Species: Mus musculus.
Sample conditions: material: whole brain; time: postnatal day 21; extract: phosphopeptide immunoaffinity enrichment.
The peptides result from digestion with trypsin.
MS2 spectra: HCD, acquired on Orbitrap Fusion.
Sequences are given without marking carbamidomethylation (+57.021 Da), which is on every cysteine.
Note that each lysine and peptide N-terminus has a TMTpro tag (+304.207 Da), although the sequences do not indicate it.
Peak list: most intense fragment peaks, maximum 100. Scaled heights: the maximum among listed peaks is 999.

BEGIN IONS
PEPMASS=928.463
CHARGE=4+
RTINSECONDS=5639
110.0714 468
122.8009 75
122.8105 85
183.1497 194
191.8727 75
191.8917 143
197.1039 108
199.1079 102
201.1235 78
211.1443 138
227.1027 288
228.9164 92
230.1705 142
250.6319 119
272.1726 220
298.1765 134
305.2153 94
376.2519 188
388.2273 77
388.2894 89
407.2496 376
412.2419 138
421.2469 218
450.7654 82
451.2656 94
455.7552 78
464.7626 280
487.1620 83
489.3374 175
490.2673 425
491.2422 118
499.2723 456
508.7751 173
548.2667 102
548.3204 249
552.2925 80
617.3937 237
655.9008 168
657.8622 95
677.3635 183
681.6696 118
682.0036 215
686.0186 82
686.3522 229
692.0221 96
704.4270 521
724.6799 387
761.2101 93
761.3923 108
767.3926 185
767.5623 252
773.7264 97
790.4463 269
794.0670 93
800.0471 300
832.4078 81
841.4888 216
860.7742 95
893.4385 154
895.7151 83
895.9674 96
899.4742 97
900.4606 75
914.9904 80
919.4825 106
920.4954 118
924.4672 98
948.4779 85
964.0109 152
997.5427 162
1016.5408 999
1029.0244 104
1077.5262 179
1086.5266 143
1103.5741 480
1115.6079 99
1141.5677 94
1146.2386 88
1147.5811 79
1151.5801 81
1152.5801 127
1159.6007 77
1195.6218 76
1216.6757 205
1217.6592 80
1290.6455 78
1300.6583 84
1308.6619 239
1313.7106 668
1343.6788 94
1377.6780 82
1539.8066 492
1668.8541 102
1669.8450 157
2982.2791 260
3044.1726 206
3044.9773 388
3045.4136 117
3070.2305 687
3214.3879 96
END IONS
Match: ALQSHSS(ph)PECKEEPEPLSPELEYIPR, moderate, 80%; else ALQSHS(ph)SPECKEEPEPLSPELEYIPR, very low, 15%
Source protein: Probable thioesterase PNKD (Pnkd, Q69ZP3); Residues: 40-65; Precursor neutral mass: 3709.823 Da
Peak identities (top candidate): y2 at 272.1726, y4 at 548.3204, y5 at 677.3635, y6 at 790.4463, y7 at 919.4825, y8 at 1016.5408, y8 2+ at 508.7751, y9 at 1103.5741, y9 2+ at 552.2925, y11 at 1313.7106, y13 at 1539.8066, y14 at 1668.8541, y16 2+ at 1115.6079, y17 2+ at 1195.6218, y19 2+ at 1308.6619, b1 at 376.2519, b2 at 489.3374, b3 at 617.3937, b4 at 704.4270, b5 at 841.4888, b5 2+ at 421.2469, b6 2+ at 464.7626, b7 2+ at 548.2667, b12 3+ at 681.6696, b13 2+ at 1086.5266, b13 3+ at 724.6799, b15 3+ at 800.0471, b16 3+ at 832.4078, y13-H2O 2+ at 761.3923, b5-H2O 2+ at 412.2419, b6-H2O 2+ at 455.7552, b7-H3PO4 at 997.5427, b7-H3PO4 2+ at 499.2723, b11-H2O 2+ at 948.4779, int. PL-CO at 183.1497, int. PE-CO at 199.1079, int. LS at 201.1235, int. PL at 211.1443, int. PE at 227.1027, int. PLS at 298.1765, int. PECKEE at 1077.5262, immonium H at 110.0714, tag ion at 305.2153, b12 3+ 13C at 682.0036, y14 13C at 1669.8450